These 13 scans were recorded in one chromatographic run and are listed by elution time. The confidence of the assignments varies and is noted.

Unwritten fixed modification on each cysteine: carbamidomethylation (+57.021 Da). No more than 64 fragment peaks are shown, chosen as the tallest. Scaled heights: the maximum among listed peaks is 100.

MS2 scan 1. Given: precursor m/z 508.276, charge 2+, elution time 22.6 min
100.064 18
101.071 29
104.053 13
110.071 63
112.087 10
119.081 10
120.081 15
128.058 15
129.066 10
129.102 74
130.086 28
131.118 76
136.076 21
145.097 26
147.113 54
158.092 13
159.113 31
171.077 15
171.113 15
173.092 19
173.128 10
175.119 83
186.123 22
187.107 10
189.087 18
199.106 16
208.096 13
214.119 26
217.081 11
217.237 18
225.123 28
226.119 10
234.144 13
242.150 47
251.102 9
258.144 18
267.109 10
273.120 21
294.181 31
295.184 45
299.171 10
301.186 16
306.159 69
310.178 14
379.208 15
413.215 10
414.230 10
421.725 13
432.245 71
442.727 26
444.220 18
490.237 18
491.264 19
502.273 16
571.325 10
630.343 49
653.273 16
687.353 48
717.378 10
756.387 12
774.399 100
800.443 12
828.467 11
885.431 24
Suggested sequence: LQGSPTPTSK
Chance of being right: 99%
Molecular formula: C43H74N12O16 | Calculated mass: 1014.5346 Da | Share of listed intensity explained: 38% | Protein: Caskin-1 (CASKIN1, Q8WXD9) | Residues: 1239-1248
Marked peaks: 101.071 -> Q immonium, 129.102 -> y1-H2O, 130.086 -> y1-NH3, 147.113 -> y1, 225.123 -> b2-NH3, 234.144 -> y2, 242.150 -> b2, 258.144 -> y5-H2O++, 273.120 -> int. QGS, 299.171 -> b3, 432.245 -> y4, 442.727 -> y9-H2O++, 630.343 -> y6, 717.378 -> y7, 756.387 -> y8-H2O, 774.399 -> y8, 885.431 -> y9-NH3

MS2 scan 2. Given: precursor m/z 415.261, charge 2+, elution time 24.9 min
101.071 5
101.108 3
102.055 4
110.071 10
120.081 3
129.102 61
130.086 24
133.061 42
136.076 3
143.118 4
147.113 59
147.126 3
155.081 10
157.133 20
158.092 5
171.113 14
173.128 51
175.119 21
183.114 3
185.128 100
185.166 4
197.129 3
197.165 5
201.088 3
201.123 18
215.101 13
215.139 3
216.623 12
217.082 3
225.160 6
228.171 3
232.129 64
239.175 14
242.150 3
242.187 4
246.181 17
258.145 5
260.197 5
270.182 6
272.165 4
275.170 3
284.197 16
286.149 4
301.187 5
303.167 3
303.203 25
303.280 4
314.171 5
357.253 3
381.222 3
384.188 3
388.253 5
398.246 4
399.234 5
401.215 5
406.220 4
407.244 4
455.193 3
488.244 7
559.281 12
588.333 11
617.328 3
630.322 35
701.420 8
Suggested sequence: unassigned

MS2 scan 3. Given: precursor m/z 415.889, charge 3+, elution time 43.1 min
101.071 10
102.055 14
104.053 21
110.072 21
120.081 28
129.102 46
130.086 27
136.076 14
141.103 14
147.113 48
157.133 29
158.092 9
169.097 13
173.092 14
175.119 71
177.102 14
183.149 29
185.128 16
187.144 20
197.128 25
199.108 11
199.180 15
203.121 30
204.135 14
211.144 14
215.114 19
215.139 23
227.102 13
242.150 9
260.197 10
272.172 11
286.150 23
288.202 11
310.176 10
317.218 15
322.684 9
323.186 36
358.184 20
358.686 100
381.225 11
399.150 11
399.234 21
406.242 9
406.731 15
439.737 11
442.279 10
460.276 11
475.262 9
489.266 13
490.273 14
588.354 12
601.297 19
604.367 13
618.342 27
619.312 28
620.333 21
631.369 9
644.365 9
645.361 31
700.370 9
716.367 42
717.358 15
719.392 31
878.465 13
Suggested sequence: APAQPAMHAVPR
Chance of being right: 90%
Molecular formula: C54H88N18O14S | Calculated mass: 1244.6448 Da | Share of listed intensity explained: 16% | Protein: F-box/LRR-repeat protein 18 (FBXL18, Q96ME1) | Residues: 435-446
Marked peaks: 101.071 -> Q immonium, 104.053 -> M immonium, 110.072 -> H immonium, 141.103 -> a2, 158.092 -> y1-NH3, 169.097 -> b2, 175.119 -> y1, 272.172 -> y2, 439.737 -> y8++, 442.279 -> y4, 878.465 -> y8

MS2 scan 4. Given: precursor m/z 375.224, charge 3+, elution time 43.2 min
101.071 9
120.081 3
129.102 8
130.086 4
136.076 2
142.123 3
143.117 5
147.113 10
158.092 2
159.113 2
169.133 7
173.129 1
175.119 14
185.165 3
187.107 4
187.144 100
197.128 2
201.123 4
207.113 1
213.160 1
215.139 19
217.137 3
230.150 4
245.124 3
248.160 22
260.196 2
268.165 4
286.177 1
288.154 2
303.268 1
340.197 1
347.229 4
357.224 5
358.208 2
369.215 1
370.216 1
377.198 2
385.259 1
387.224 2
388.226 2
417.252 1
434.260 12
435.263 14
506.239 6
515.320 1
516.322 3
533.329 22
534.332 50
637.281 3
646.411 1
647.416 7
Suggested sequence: KQAGPASVPLR
Chance of being right: 90%
Molecular formula: C49H86N16O14 | Calculated mass: 1122.6509 Da | Share of listed intensity explained: 11% | Protein: Protein disulfide-isomerase A3 (PDIA3, P30101) | Residues: 130-140
Marked peaks: 101.071 -> Q immonium, 120.081 -> b2-H2O++, 158.092 -> y1-NH3, 175.119 -> y1, 286.177 -> y5++, 369.215 -> precursor-H2O+++, 385.259 -> y3, 434.260 -> y9++

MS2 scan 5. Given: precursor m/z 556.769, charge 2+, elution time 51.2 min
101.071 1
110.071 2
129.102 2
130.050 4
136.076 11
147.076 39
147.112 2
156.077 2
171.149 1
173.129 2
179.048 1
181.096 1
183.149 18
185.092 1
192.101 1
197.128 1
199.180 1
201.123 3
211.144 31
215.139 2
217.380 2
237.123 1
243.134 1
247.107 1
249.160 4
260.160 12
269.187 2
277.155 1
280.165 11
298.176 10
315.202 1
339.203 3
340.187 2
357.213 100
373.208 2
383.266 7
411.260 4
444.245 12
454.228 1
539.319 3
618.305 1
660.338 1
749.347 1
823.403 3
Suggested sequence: YTVMSGTPEK
Chance of being right: 90%
Molecular formula: C48H77N11O17S | Calculated mass: 1111.5220 Da | Share of listed intensity explained: 7%
Marked peaks: 129.102 -> y1-H2O, 136.076 -> Y immonium, 147.112 -> y1, 237.123 -> a2, 247.107 -> b2-H2O, 373.208 -> y3, 618.305 -> y6, 749.347 -> y7

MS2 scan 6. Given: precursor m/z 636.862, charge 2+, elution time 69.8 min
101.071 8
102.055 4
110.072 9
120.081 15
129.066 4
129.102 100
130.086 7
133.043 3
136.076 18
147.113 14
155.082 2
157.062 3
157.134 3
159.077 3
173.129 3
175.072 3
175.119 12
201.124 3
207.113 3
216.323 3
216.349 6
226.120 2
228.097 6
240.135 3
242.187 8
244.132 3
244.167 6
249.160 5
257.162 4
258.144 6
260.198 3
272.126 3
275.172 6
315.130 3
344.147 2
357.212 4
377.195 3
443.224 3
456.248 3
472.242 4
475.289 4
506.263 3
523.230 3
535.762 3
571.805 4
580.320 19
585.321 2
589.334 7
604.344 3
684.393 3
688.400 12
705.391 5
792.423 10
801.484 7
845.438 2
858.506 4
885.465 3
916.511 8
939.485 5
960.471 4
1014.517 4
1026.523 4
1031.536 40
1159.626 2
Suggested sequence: IKDDIVNSLQK
Chance of being right: 99%
Molecular formula: C55H97N15O19 | Calculated mass: 1271.7085 Da | Share of listed intensity explained: 61% | Protein: Protein FAM81A (FAM81A, Q8TBF8) | Residues: 54-64
Marked peaks: 101.071 -> Q immonium, 129.102 -> y1-H2O, 130.086 -> y1-NH3, 147.113 -> y1, 242.187 -> b2, 257.162 -> y2-H2O, 258.144 -> y2-NH3, 275.172 -> y2, 344.147 -> int. DDI, 357.212 -> b3, 443.224 -> int. NSLQ, 472.242 -> b4, 475.289 -> y4, 571.805 -> y10-NH3++, 580.320 -> y10++, 585.321 -> b5, 589.334 -> y5, 684.393 -> b6, 688.400 -> y6, 801.484 -> y7, 885.465 -> b8, 916.511 -> y8, 1014.517 -> y9-NH3, 1031.536 -> y9, 1159.626 -> y10

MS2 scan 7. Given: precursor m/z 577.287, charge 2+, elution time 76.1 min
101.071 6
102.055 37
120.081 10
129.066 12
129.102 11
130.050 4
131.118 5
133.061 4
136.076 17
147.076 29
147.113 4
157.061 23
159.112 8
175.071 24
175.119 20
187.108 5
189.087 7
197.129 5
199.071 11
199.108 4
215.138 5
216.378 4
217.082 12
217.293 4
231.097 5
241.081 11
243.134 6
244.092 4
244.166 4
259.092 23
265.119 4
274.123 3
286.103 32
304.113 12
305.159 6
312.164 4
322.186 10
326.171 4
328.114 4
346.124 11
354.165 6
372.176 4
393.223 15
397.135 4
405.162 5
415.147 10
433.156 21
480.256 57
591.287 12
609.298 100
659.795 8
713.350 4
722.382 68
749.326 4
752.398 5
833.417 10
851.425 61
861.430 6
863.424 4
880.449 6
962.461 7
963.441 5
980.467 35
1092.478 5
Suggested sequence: LCQYVDISR
Chance of being right: 60%
Marked peaks: 101.071 -> Q immonium, 136.076 -> Y immonium, 175.119 -> y1, 274.123 -> b2, 752.398 -> y6, 863.424 -> y7-NH3, 880.449 -> y7
Likely also present: SSEEIESAFR, 2+, precursor 577.77. Ions: 175.071 -> b2, 304.113 -> b3, 322.186 -> y2, 393.223 -> y3, 433.156 -> b4, 480.256 -> y4, 609.298 -> y5, 722.382 -> y6, 851.425 -> y7, 980.467 -> y8

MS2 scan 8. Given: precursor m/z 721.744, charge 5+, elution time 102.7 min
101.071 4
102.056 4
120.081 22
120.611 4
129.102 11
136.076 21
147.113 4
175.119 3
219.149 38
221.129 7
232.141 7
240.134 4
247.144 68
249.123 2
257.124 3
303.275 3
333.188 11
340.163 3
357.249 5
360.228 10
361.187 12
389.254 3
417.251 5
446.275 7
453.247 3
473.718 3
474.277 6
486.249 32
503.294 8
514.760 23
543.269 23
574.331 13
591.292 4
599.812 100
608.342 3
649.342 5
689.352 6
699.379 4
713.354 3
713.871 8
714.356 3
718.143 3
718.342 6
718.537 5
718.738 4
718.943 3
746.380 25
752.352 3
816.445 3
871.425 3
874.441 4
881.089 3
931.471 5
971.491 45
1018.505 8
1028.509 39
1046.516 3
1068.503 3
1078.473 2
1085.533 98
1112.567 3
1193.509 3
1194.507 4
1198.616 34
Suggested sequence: EKEDLHPDPEIQSVKDETFGEYSDSDEKPLK
Chance of being right: 90%
Molecular formula: C156H238N38O60 | Calculated mass: 3603.6740 Da | Share of listed intensity explained: 15% | Protein: Neural cell adhesion molecule L1-like protein (CHL1, O00533) | Residues: 1115-1145
Marked peaks: 101.071 -> Q immonium, 102.056 -> a1, 120.081 -> F immonium, 129.102 -> y1-H2O, 136.076 -> Y immonium, 147.113 -> y1, 240.134 -> b2-H2O, 357.249 -> y3, 473.718 -> b8-H2O++, 591.292 -> y10++, 718.143 -> precursor-H2O^5, 718.342 -> precursor-NH3^5, 718.537 -> precursor-NH3^5 iso1, 718.738 -> precursor-NH3^5 iso2, 718.943 -> precursor-NH3^5 iso3, 752.352 -> b6, 816.445 -> y7, 881.089 -> y23+++, 931.471 -> y8, 1018.505 -> y9

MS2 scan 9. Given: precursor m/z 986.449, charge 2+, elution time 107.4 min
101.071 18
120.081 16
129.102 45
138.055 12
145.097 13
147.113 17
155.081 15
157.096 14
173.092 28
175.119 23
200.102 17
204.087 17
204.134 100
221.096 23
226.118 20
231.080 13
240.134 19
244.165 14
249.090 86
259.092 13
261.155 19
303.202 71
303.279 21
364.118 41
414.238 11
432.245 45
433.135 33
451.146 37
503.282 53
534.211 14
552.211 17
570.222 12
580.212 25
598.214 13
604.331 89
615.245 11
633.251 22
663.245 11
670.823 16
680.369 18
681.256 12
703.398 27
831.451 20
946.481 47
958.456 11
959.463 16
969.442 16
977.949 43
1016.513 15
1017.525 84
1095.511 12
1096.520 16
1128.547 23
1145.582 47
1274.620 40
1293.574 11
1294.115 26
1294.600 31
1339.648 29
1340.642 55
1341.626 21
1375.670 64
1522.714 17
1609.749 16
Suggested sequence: EKEMDPFHYDYQTLR
Chance of being right: 90%
Molecular formula: C88H126N22O28S | Calculated mass: 1970.8833 Da | Share of listed intensity explained: 11% | Protein: FXYD domain-containing ion transport regulator 6 (FXYD6, Q9H0Q3) | Residues: 24-38
Marked peaks: 101.071 -> Q immonium, 120.081 -> F immonium, 175.119 -> y1, 240.134 -> b2-H2O, 615.245 -> b5-H2O, 633.251 -> b5, 680.369 -> y5, 958.456 -> y7, 1095.511 -> y8, 1096.520 -> y8 iso1, 1339.648 -> y10

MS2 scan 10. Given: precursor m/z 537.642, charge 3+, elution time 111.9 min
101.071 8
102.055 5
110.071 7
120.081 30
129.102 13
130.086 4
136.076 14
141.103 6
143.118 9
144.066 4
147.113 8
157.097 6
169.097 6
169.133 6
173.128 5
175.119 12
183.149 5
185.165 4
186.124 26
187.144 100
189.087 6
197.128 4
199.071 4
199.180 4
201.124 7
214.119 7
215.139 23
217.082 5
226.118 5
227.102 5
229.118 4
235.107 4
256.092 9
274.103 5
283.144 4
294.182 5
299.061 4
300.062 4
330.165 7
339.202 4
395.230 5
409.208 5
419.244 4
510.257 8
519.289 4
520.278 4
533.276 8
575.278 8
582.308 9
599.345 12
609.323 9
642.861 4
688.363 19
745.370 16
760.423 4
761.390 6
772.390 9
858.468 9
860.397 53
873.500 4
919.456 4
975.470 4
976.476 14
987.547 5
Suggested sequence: NVLSPLNLEEVQKK
Chance of being right: 90%
Molecular formula: C71H123N19O23 | Calculated mass: 1609.9039 Da | Share of listed intensity explained: 16% | Protein: SH3-containing GRB2-like protein 3-interacting protein 1 (SGIP1, Q9BQI5) | Residues: 369-382
Marked peaks: 101.071 -> Q immonium, 102.055 -> E immonium, 129.102 -> y1-H2O, 130.086 -> y1-NH3, 147.113 -> y1, 186.124 -> a2, 214.119 -> b2, 599.345 -> y10++, 642.861 -> y11++, 760.423 -> y6, 873.500 -> y7, 987.547 -> y8
Likely also present: TLDYYMLR, 2+, precursor 537.77. Ions: 175.119 -> y1, 215.139 -> b2, 330.165 -> b3, 419.244 -> y3, 582.308 -> y4, 745.370 -> y5, 860.397 -> y6

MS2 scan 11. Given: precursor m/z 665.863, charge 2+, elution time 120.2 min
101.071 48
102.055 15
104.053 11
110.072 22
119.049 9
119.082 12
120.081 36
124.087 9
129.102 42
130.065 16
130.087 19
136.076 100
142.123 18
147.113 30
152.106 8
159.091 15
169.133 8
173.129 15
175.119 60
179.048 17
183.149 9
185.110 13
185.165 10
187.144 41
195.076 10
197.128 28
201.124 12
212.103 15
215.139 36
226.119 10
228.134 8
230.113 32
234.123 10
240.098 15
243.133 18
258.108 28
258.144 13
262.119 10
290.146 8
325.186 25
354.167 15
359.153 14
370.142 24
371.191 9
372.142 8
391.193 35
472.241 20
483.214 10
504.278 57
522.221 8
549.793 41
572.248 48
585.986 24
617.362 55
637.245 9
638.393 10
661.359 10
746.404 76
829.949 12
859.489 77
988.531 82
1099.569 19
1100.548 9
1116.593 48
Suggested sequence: LTQELEILTDR
Chance of being right: 99%
Molecular formula: C57H99N15O21 | Calculated mass: 1329.7140 Da | Share of listed intensity explained: 57% | Protein: Guanylate cyclase soluble subunit beta-1 (GUCY1B1, Q02153) | Residues: 365-375
Marked peaks: 101.071 -> Q immonium, 102.055 -> E immonium, 175.119 -> y1, 187.144 -> a2, 197.128 -> b2-H2O, 212.103 -> int. TQ-H2O, 215.139 -> b2, 230.113 -> int. TQ, 240.098 -> int. QE-H2O, 243.133 -> int. EL, 258.108 -> int. QE, 290.146 -> y2, 325.186 -> b3-H2O, 359.153 -> int. TQE, 371.191 -> int. QEL, 391.193 -> y3, 472.241 -> b4, 504.278 -> y4, 549.793 -> y9-H2O++, 617.362 -> y5, 746.404 -> y6, 859.489 -> y7, 988.531 -> y8, 1099.569 -> y9-NH3, 1116.593 -> y9

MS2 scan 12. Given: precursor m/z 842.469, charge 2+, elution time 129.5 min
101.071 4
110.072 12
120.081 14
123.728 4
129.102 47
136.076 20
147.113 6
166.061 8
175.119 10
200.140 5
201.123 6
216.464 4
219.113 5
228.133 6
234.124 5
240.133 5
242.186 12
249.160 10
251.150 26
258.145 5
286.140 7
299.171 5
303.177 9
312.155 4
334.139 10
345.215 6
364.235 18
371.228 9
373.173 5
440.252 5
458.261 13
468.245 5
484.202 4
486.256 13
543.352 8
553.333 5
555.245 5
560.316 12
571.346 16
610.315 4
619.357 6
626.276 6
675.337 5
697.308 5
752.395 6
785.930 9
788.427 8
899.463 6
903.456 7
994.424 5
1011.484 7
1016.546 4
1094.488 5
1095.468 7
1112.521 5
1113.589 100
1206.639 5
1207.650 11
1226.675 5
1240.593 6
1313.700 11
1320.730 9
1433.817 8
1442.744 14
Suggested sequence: IKESLPIDIDQLSGR
Chance of being right: 99%
Molecular formula: C73H126N20O25 | Calculated mass: 1682.9203 Da | Share of listed intensity explained: 42% | Protein: Oxidation resistance protein 1 (OXR1, Q8N573) | Residues: 282-296
Marked peaks: 101.071 -> Q immonium, 175.119 -> y1, 240.133 -> int. LSG-H2O, 242.186 -> b2, 258.145 -> int. LSG, 371.228 -> b3, 440.252 -> b4-H2O, 458.261 -> b4, 543.352 -> a5, 553.333 -> b5-H2O, 560.316 -> y5, 571.346 -> b5, 675.337 -> y6, 785.930 -> y14++, 788.427 -> y7, 903.456 -> y8, 1016.546 -> y9, 1113.589 -> y10, 1226.675 -> y11, 1313.700 -> y12, 1442.744 -> y13

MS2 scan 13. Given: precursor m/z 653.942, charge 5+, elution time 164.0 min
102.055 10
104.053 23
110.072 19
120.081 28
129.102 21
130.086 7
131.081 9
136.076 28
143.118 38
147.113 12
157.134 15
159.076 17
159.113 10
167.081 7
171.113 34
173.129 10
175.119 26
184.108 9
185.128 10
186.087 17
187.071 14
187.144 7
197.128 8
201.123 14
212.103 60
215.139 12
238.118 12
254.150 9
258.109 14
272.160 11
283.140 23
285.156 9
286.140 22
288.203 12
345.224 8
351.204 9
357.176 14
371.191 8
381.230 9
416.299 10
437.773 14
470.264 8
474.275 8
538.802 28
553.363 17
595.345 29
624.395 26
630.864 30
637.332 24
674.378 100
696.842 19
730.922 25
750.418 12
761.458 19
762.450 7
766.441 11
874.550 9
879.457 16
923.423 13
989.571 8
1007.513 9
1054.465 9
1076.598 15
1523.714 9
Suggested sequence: VADALTNAVAHVDDMPNALSALSDLHAHKLR
Chance of being right: 99%
Molecular formula: C140H229N43O45S | Calculated mass: 3264.6673 Da | Share of listed intensity explained: 77% | Protein: Hemoglobin subunit alpha (HBA1, P69905) | Residues: 63-93
Marked peaks: 104.053 -> M immonium, 110.072 -> H immonium, 131.081 -> int. SA-CO, 143.118 -> a2, 157.134 -> int. AL-CO, 159.076 -> int. SA, 171.113 -> b2, 173.129 -> int. LS-CO, 175.119 -> y1, 184.108 -> int. PN-CO, 185.128 -> int. AL, 186.087 -> int. NA, 187.071 -> int. AD, 187.144 -> int. LT-CO, 197.128 -> int. LT-H2O, 201.123 -> int. LS, 212.103 -> int. PN, 215.139 -> int. LT, 254.150 -> int. ALS-H2O, 258.109 -> int. ADA, 272.160 -> int. ALS, 283.140 -> int. PNA, 285.156 -> int. NAV, 286.140 -> b3, 288.203 -> y2, 357.176 -> b4, 371.191 -> int. ADAL, 381.230 -> y6++, 416.299 -> y3, 437.773 -> y7++, 470.264 -> b5, 538.802 -> y9++, 553.363 -> y4, 595.345 -> y10++, 624.395 -> y5, 630.864 -> y11++, 674.378 -> y12++, 696.842 -> b14++, 730.922 -> y13++, 761.458 -> y6, 766.441 -> y14++, 989.571 -> y8, 1076.598 -> y9, 1523.714 -> b15

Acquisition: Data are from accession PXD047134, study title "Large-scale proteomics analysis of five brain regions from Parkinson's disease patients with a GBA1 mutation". Sample organism: Homo sapiens. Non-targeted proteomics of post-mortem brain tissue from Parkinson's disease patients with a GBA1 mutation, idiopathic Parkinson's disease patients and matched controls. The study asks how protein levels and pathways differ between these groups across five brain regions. The sample: material: brain tissue; clinical group: idiopathic Parkinson's disease. Digestion was done with trypsin. The fragmentation method was HCD, and the measurements were made on Q Exactive HF.